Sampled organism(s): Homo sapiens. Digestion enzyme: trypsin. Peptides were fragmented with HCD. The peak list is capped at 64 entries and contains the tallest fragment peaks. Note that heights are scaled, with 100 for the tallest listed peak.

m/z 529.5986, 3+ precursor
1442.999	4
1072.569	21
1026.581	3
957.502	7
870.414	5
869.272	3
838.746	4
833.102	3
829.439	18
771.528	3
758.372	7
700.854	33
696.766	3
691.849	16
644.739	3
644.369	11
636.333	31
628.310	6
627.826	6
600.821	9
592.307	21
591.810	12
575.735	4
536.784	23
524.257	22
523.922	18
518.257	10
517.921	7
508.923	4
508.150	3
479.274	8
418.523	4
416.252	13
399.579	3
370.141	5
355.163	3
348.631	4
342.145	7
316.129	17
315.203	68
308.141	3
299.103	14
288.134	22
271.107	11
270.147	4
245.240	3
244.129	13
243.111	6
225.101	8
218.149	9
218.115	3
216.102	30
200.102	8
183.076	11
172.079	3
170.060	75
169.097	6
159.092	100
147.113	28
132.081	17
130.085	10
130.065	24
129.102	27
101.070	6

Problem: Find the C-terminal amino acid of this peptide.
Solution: K, that is, lysine.

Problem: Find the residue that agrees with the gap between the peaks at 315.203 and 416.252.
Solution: Observed difference: 101.049. Matching residue: threonine (T). Residue mass: 101.048.

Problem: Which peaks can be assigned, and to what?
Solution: [(147.113, "y1"), (218.149, "y2"), (315.203, "y3"), (416.252, "y4"), (644.369, "y6"), (829.439, "y8"), (479.274, "y9^2"), (1072.569, "y10"), (536.784, "y10^2"), (600.821, "y11^2"), (636.333, "y12^2"), (700.854, "y13^2"), (316.129, "b2"), (129.102, "y1-H2O"), (130.085, "y1-NH3"), (591.810, "y11-H2O^2"), (592.307, "y11-NH3^2"), (627.826, "y12-NH3^2"), (691.849, "y13-H2O^2"), (288.134, "a2"), (523.922, "parent-NH3^3"), (169.097, "internal-PA"), (200.102, "internal-AQ"), (244.129, "internal-N(+0.98)K"), (101.070, "imm(Q)"), (159.092, "imm(W)"), (524.257, "parent-NH3^3+i")]

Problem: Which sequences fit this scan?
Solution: WEAQN(+0.98)KGQDLTPAK
Conf.: 98%
Not ruled out: -

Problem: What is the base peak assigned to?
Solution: The m/z 159.092 peak is imm(W), meaning the immonium ion of tryptophan.

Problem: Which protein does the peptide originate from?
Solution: Thyroglobulin (TG, P01266), residues 788 to 801.

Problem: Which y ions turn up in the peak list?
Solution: y1, y2, y3, y4, y6, y8, y9, y10, y11, y12 and y13.

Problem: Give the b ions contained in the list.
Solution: b2.